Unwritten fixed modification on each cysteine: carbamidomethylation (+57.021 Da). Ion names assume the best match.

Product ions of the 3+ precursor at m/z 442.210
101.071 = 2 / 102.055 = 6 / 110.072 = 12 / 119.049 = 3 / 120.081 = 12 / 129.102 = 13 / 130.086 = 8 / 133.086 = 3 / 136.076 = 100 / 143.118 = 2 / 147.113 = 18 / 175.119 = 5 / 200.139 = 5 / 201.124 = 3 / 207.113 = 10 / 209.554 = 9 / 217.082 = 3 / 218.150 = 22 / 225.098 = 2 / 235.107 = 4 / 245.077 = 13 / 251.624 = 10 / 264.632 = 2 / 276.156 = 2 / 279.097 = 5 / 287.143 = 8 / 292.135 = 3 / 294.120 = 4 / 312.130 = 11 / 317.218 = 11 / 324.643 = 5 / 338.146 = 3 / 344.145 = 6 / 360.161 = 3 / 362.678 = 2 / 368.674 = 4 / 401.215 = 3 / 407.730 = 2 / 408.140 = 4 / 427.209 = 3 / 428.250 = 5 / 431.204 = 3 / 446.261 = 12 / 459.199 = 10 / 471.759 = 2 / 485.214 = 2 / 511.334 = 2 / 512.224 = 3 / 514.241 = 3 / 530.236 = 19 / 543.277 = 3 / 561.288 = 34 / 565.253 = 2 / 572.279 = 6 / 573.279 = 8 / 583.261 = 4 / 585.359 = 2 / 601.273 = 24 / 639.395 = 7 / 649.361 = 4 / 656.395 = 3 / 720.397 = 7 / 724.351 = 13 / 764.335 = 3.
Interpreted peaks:
ion	m/z
y1	147.11
y2	218.15
y3	317.22
y4	446.26
y5	561.29
y6	724.35
y6++	362.68
b3	312.13
b4	459.20
b5	530.24
b6	601.27
b7	764.34
y1-H2O	129.10
y1-NH3	130.09
y2-H2O	200.14
y2-NH3	201.12
y4-H2O	428.25
y5-H2O	543.28
b3-H2O	294.12
b5-H2O	512.22
b6-H2O	583.26
b6-H2O++	292.14
a4	431.20
a6	573.28
internal AY-CO	207.11
internal DE-CO	217.08
internal SH	225.10
internal AY	235.11
internal DE	245.08
internal YD	279.10
internal DEV	344.15
internal YDE	408.14
internal HFAA	427.21
imm E	102.06
imm H	110.07
imm F	120.08
imm Y	136.08
Putative IDs:
  SSHFAAYDEVAK (99%)
Modified residues: none; Molecular formula: C59H85N15O20; Calculated monoisotopic mass: 1323.6095 Da; Intensity explained: 80%; Backbone bonds with an ion: 9 of 11; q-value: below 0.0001; Protein: Gamma-glutamate-cysteine ligase (gshA, Q0KEU8); Protein's organism: Cupriavidus necator; Precursor neutral mass: 1323.608 Da; Order not fixed by the main ion series: S1-H3

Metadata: Species of origin: Cupriavidus necator H16. Recorded for this sample: strain: H16 (DSM 428); genome: GCA_000009285.2; material: whole cells; setting: chemostat steady state; medium: minimal medium, ammonium limitation (fructose carbon source); dilution rate: 0.25 per hour. Protein digestion was performed with trypsin. The spectra come from Q Exactive HF, and fragmentation was by HCD.